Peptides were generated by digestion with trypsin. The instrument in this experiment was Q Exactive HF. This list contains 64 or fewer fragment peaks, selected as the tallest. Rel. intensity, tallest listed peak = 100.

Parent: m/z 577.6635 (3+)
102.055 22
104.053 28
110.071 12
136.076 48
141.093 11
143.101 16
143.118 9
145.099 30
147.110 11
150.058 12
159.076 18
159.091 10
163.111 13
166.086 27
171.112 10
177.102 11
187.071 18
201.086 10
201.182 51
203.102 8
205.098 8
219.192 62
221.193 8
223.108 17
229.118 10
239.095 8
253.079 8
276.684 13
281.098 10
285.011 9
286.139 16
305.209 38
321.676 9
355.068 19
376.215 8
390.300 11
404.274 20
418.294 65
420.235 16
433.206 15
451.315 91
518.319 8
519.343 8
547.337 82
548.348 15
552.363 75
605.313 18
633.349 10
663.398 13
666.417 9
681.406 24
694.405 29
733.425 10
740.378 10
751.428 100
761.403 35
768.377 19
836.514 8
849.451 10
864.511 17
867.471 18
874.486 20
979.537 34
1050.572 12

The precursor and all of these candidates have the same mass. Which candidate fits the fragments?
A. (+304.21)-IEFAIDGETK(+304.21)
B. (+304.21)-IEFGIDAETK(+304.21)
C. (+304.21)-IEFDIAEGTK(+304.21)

B; (+304.21)-IEFGIDAETK(+304.21).

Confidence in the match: 99%
Annotated peaks:
| m/z | ion |
|---|---|
| 451.315 | y1 |
| 552.363 | y2 |
| 276.684 | y2^2 |
| 681.406 | y3 |
| 867.471 | y5 |
| 418.294 | b1 |
| 547.337 | b2 |
| 694.405 | b3 |
| 751.428 | b4 |
| 864.511 | b5 |
| 979.537 | b6 |
| 1050.572 | b7 |
| 663.398 | y3-H2O |
| 849.451 | y5-H2O |
| 390.300 | a1 |
| 519.343 | a2 |
| 666.417 | a3 |
| 836.514 | a5 |
| 143.118 | internal GI-CO |
| 159.076 | internal DA-CO |
| 171.112 | internal GI |
| 177.102 | internal FG-CO |
| 187.071 | internal DA |
| 201.086 | internal AE |
| 205.098 | internal FG |
| 229.118 | internal ID |
| 286.139 | internal GID |
| 433.206 | internal FGID |
| 102.055 | imm(E) |
| 305.209 | cleaved tag |